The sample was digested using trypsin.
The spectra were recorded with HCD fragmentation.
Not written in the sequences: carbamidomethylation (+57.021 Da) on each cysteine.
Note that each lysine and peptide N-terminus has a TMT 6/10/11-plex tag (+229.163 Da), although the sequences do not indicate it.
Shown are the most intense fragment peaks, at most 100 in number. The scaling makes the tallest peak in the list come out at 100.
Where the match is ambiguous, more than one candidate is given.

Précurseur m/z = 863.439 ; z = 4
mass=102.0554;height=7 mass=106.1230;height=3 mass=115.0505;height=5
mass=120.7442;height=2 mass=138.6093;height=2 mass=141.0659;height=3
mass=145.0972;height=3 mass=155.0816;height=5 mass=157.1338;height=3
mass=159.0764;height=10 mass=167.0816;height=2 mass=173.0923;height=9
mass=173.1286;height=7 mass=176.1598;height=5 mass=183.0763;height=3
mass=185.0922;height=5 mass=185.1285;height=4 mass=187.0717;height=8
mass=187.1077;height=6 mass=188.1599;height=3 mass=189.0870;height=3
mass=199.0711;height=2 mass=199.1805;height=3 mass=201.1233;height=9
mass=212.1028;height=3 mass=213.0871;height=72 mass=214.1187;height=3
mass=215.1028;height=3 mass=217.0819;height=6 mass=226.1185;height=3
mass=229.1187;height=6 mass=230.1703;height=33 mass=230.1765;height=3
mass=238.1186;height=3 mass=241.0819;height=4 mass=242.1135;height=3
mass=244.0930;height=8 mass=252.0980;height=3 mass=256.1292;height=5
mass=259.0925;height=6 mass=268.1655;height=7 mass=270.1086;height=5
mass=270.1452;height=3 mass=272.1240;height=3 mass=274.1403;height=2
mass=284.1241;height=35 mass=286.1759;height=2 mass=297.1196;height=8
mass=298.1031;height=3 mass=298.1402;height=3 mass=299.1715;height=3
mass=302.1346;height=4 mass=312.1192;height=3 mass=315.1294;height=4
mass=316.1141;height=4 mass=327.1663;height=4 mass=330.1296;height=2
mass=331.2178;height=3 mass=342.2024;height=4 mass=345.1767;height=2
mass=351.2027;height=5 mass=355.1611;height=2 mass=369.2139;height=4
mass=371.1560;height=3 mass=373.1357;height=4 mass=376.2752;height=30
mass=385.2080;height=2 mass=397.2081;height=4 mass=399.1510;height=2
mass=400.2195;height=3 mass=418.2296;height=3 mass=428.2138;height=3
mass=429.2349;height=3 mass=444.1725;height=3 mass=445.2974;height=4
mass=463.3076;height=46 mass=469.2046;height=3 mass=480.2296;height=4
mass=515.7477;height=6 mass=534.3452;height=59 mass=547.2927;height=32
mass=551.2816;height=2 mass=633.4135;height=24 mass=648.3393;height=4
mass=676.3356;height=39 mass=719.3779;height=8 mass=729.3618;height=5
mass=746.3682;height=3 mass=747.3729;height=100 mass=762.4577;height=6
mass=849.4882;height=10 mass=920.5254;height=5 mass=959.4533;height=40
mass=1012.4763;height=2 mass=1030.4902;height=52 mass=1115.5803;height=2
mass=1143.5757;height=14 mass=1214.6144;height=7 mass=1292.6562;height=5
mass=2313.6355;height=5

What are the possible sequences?
1. TTDEAPDALATATGSSIIDVGGEEASEVASK (confidence 0.99)

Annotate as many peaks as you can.
- 102.0554: immonium E
- 115.0505: internal-GG
- 141.0659: internal-TG-H2O
- 145.0972: internal-AT-CO
- 155.0816: internal-AT-H2O
- 157.1338: internal-AL-CO
- 159.0764: internal-TG
- 173.0923: internal-AT
- 173.1286: internal-SI-CO
- 185.0922: internal-PD-CO
- 185.1285: internal-AL
- 187.0717: internal-DA
- 187.1077: internal-DV-CO
- 189.0870: internal-TD-CO
- 199.0711: internal-TD-H2O
- 201.1233: internal-SI
- 213.0871: internal-PD
- 214.1187: internal-VGG
- 215.1028: internal-DV
- 217.0819: internal-TD
- 229.1187: internal-ID
- 230.1703: intact tag
- 241.0819: internal-EE-H2O
- 244.0930: internal-GGE
- 256.1292: internal-TAT-H2O
- 259.0925: internal-EE
- 268.1655: internal-LAT-H2O
- 272.1240: internal-DVG
- 274.1403: internal-TAT
- 284.1241: internal-APD
- 286.1759: internal-LAT
- 298.1031: internal-DEA-H2O
- 298.1402: internal-EAP
- 312.1192: internal-EEA-H2O
- 316.1141: internal-DEA
- 330.1296: internal-EEA
- 331.2178: b1
- 342.2024: internal-IID
- 345.1767: internal-ATAT
- 355.1611: internal-APDA
- 373.1357: internal-GGEE
- 376.2752: y1
- 385.2080: internal-IDVG
- 397.2081: internal-PDAL
- 429.2349: internal-SIID
- 445.2974: y2-H2O
- 463.3076: y2
- 534.3452: y3
- 547.2927: b3
- 633.4135: y4
- 648.3393: a4
- 676.3356: b4
- 719.3779: a5
- 729.3618: b5-H2O
- 747.3729: b5
- 762.4577: y5
- 849.4882: y6
- 920.5254: y7
- 959.4533: b7
- 1012.4763: b8-H2O
- 1030.4902: b8
- 1115.5803: a9
- 1143.5757: b9
- 1214.6144: b10
- 1292.6562: y11

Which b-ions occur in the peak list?
b1, b3, b4, b5, b7, b8, b9 and b10.

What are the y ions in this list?
y1, y2, y3, y4, y5, y6, y7 and y11.